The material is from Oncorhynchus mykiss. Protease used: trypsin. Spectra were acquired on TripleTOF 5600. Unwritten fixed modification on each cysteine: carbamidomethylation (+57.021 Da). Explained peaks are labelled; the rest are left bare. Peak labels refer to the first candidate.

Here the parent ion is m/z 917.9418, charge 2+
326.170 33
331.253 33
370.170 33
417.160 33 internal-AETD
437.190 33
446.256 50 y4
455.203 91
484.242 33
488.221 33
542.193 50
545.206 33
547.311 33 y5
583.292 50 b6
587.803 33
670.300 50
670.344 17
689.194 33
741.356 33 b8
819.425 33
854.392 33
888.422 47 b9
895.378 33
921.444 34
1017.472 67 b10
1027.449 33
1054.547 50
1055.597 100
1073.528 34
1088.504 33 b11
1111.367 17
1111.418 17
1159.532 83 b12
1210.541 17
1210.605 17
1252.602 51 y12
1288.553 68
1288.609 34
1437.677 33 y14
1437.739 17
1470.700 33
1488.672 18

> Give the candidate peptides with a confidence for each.
KGPDGQSAFEAAETDAIK [confident]

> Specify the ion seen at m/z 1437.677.
At m/z 1437.677 the ion is y14, which denotes the last 14 residues (GQSAFEAAETDAIK), charge 1+.